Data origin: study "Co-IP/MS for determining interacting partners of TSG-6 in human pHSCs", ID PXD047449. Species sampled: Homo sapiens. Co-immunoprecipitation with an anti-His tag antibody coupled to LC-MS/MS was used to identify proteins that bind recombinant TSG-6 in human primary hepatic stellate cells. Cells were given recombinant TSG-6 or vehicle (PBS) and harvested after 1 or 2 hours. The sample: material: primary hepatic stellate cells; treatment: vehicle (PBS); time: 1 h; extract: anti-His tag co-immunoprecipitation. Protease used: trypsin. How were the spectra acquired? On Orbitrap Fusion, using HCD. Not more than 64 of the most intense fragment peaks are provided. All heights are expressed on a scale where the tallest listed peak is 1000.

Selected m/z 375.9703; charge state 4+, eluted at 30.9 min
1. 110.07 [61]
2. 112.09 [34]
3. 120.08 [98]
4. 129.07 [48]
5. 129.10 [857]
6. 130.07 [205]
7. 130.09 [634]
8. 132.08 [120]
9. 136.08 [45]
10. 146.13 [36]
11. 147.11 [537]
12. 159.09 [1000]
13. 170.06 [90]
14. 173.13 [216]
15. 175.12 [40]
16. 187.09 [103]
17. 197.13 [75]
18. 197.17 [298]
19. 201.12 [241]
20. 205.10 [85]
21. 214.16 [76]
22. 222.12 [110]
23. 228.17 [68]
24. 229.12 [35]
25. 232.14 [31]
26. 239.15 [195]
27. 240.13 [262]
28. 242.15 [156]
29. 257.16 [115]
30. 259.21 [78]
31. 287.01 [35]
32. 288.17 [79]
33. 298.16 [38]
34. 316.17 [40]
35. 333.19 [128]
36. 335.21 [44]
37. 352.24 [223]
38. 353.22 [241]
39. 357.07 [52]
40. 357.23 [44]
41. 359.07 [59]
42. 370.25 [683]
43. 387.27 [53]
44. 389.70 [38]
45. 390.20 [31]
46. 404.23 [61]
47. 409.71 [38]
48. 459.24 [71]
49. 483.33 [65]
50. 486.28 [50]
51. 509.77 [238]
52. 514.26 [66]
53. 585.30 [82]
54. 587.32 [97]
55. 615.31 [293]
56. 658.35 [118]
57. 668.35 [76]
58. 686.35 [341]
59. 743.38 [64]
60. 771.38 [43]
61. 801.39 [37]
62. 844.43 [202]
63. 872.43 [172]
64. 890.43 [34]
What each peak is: 147.11 [y1], 333.19 [y2], 404.23 [y3], 409.71 [y6++], 459.24 [y7++], 509.77 [y8++], 257.16 [b2], 370.25 [b3], 483.33 [b4], 129.10 [y1-H2O], 130.09 [y1-NH3], 316.17 [y2-NH3], 801.39 [y6-NH3], 239.15 [b2-H2O], 240.13 [b2-NH3], 352.24 [b3-H2O], 353.22 [b3-NH3], 173.13 [int TV-CO], 201.12 [int TV], 214.16 [int QL-CO], 242.15 [int QL], 357.23 [int TVR], 514.26 [int VREE], 112.09 [immonium R-NH3], 159.09 [immonium W]
Candidates: {"KQLITVREEAWK": 0.99}
Chemical formula: C68H113N19O19; Precursor error: +4.0 ppm; Explained intensity: 63%; Bonds covered: 8 of 11; Precursor neutral mass: 1499.852 Da